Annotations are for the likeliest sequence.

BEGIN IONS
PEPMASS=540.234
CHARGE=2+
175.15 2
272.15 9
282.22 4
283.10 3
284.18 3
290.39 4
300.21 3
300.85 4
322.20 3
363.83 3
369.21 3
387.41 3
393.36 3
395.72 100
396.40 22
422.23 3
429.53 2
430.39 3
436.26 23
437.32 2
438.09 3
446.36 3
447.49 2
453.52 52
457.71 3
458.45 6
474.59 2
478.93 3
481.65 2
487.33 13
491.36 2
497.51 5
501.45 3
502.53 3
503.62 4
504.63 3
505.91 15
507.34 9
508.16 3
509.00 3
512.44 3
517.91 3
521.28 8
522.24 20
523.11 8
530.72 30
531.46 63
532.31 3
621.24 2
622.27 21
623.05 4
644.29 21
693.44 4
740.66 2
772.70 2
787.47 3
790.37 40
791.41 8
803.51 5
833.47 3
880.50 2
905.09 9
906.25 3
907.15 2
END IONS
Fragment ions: 322.20 [y2 +M(+15.99)R], 436.26 [y3 +N], 622.27 [y4 +W], 693.44 [y5 +A], 790.37 [y6 +P], 395.72 [y6++], 453.52 [y7++ +D], 644.29 [b6], 272.15 [b3-H2O], 369.21 [b4-H2O], 905.09 [b8 or y7], 531.46 [parent-H2O++], 437.32 [y3 iso1], 791.41 [y6 iso1]
Call: SSDPAWNM(+15.99)R
How sure: very strong
Other candidates: n/a
Modifications: oxidation on M8; Formula: C44H66N14O16S; Theoretical neutral mass: 1078.4502 Da; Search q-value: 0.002; From protein: Uncharacterized protein (M408DRAFT_66421, A0A0C2WX76); Position in protein: 24-32; Protein's organism: Serendipita vermifera; Order not fixed by the main ion series: M8-R9

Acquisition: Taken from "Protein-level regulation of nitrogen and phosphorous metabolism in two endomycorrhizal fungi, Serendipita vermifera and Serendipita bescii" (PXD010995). Taxon: Serendipita vermifera MAFF 305830. Experimental condition: method: 2D LC-MS/MS, LTQ Orbitrap. The digestion used trypsin. Low-resolution MS/MS; allow 0.5 m/z on fragment masses.